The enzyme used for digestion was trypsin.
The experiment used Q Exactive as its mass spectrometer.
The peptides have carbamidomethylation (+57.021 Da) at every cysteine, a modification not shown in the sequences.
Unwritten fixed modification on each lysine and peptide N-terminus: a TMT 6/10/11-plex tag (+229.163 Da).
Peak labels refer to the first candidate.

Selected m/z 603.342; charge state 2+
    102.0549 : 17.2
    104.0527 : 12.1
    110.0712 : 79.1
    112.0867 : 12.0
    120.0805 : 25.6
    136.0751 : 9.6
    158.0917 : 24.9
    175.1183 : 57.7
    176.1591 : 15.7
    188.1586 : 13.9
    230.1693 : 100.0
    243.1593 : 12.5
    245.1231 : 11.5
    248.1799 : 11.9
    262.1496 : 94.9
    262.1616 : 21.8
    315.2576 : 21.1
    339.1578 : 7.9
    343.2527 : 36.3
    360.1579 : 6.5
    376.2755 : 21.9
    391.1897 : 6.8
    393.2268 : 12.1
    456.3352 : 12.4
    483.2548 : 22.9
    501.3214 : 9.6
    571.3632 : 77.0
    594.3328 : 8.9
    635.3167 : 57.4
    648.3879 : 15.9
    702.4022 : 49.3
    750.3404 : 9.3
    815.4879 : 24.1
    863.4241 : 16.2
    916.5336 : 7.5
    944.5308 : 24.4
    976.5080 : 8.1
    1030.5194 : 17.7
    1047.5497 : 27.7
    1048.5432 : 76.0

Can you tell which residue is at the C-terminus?
R = arginine.

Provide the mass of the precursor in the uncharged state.
Using (m/z − 1.00728) × 2, the mass is 1204.669 Da.

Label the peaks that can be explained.
175.12: y1
262.15: y2
391.19: y3
635.32: y5
750.34: y6
863.42: y7
343.25: b1
456.34: b2
571.36: b3
702.40: b4
815.49: b5
944.53: b6
158.09: y1-17
245.12: y2-17
315.26: a1
916.53: a6
594.33: parent-18^2+
360.16: internal IDM
102.05: immonium E
104.05: immonium M
112.09: immonium R-17
230.17: intact tag

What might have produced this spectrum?
#1 LIDMLESR 0.99

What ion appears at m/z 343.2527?
At m/z 343.2527: b1, corresponding to the first residue (L), charge 1+.

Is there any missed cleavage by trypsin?
No.

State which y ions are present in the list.
y1, y2, y3, y5, y6 and y7.

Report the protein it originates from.
RNA helicase (NEMVEDRAFT_v1g114611, A7SDX5), residues 192 to 199.